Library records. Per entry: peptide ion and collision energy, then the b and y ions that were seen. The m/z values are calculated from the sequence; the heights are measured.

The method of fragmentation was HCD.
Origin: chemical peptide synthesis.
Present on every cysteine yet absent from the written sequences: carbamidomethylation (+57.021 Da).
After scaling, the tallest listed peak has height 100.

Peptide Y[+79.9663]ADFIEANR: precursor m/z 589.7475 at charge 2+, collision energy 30
175.119 28 y1
289.162 13 y2
315.074 80 b2
360.199 38 y3
430.101 25 b3
489.242 100 y4
602.326 75 y5
749.394 46 y6
864.421 59 y7
935.458 13 y8

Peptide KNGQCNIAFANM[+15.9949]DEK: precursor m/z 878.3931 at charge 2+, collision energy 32
147.113 66 y1
243.145 32 b2
276.155 70 y2
391.182 59 y3
552.766 16 b10++
588.256 61 b5
652.261 52 y5
702.299 18 b6
723.298 70 y6
815.383 61 b7
870.366 100 y7
886.420 52 b8
941.403 66 y8
1033.488 39 b9
1104.526 50 b10
1218.568 16 b11
1328.561 18 y11
1513.641 16 y13

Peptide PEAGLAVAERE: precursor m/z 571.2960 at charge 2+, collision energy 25
148.060 1 y1
227.103 100 b2
298.140 45 b3
304.162 7 y2
355.161 16 b4
433.204 7 y3
468.245 27 b5
497.769 13 b10++
504.241 32 y4
522.770 2 y10++
539.282 18 b6
603.310 32 y5
638.351 8 b7
674.347 46 y6
709.388 2 b8
787.431 8 y7
844.452 21 y8
915.489 52 y9
1044.532 14 y10

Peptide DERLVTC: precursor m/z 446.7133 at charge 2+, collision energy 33
179.048 100 y1
245.077 3 b2
280.096 44 y2
357.693 2 b6++
401.178 32 b3
514.262 37 b4
613.330 49 b5
648.350 7 y5
714.378 17 b6

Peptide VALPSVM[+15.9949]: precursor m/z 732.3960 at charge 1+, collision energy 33
166.053 11 y1
171.113 5 b2
265.122 21 y2
284.197 4 b3
352.154 8 y3
381.250 2 b4
449.206 100 y4
562.291 8 y5